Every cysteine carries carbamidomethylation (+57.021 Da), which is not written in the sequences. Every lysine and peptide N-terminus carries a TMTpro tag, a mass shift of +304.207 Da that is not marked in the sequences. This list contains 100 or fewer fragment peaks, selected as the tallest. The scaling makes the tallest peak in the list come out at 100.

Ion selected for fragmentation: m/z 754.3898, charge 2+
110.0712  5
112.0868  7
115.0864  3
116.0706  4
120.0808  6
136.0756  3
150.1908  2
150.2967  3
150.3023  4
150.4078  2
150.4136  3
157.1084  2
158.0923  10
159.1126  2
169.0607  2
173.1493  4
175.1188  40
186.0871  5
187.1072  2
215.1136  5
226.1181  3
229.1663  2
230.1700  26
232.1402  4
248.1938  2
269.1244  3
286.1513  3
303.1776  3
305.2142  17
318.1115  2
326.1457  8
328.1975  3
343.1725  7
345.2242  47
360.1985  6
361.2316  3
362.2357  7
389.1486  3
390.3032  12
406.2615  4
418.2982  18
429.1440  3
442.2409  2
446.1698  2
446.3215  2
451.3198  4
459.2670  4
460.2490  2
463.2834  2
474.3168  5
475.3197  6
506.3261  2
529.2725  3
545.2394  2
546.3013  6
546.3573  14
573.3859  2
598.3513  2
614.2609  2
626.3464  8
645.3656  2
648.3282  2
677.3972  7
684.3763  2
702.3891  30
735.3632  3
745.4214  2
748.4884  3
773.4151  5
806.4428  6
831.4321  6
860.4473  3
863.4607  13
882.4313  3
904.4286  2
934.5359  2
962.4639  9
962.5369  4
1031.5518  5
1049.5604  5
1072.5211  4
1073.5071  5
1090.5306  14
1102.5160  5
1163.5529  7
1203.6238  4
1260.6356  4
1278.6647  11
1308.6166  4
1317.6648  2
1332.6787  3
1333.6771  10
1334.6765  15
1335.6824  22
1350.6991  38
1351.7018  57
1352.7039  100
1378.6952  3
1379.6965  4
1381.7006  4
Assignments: imm. R-NH3 at 112.0868; imm. F at 120.0808; imm. Y at 136.0756; y1-H2O at 157.1084; y1-NH3 at 158.0923; y1 at 175.1188; y2-NH3 at 215.1136; y2 at 232.1402; whole tag at 305.2142; y3-NH3 at 328.1975; y3 at 345.2242; b1 at 406.2615; y4-H2O at 442.2409; y4 at 460.2490; b2 at 463.2834; a3 at 598.3513; b3 at 626.3464; y6 at 648.3282; y7 at 735.3632; a4 at 745.4214; b4 at 773.4151; b5 at 860.4473; y8 at 882.4313; y10 at 1102.5160; b8 at 1163.5529
Hits:
1. TGYFSSTDLGR - near certain, 99%
Mods: only the fixed ones
Elemental formula: C60[13C]7H103N15[15N]2O22
Intensity explained: 24%
Cleavages seen: 9 of 10
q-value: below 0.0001
Protein match: Activating signal cointegrator 1 complex subunit 3 (ASCC3, Q8N3C0)
Protein positions: 973-983
Protein's organism: Homo sapiens
Order taken from the database: S6-T7
Likely interfering peptide: LQMEGVSVGQR (2+), giving y2 at 303.1776; y3 at 360.1985; y4 at 459.2670; y5 at 546.3013; b2 at 546.3573; y6 at 645.3656; b3 at 677.3972; y7 at 702.3891; b4 at 806.4428; y8 at 831.4321; b5 at 863.4607; b7 at 1049.5604; y10 at 1090.5306

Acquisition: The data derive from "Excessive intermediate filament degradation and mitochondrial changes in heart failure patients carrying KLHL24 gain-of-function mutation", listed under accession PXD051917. Organism of origin: Homo sapiens. Protein digestion was performed with trypsin. Peptides were fragmented with HCD and the spectra were recorded on Orbitrap Exploris 480.